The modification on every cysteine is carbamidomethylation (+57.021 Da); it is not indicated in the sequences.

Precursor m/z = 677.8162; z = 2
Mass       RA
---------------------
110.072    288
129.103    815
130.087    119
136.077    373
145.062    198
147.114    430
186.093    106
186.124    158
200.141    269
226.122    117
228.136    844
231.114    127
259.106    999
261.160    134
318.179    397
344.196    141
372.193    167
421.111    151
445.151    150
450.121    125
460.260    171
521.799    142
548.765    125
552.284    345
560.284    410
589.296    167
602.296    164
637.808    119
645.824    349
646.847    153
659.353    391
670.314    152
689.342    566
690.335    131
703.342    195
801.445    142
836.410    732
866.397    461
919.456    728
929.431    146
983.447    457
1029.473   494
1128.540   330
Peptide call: SGNIM(ox)FHSFGNK, probability 0.99
PTMs: oxidation on M5
Molecular formula: C59H87N17O18S
Mass error: +3.2 ppm
Matched intensity: 55%
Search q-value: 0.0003
From protein: Acetyl-CoA carboxylase 2 (ACACB, O00763)
Protein positions: 1672-1683
Protein's organism: Homo sapiens
Measured neutral mass: 1353.618 Da
Peak annotations: b3+ 259.106, y1-H2O+ 129.103, y7+ 836.410, y8-CH4SO+ 919.456, y6+ 689.342, y8+ 983.447, y1+ 147.114, y3+ 318.179, precursor-CH4SO++ 645.824, y5+ 552.284, imm H 110.072, b2+ 145.062, b4+ 372.193, b6-CH4SO+ 602.296, a4+ 344.196, y2+ 261.160, a3+ 231.114, y9++ 548.765, y1-NH3+ 130.087

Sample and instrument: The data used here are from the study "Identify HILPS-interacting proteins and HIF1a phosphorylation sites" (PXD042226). The biological source of the sample is Homo sapiens. Conditions of this sample: material: RNA pull-down eluate; treatment: bait: biotinylated antisense HILPS RNA (control). Proteolysis was carried out with trypsin. Instrument = Q Exactive; fragmentation = HCD.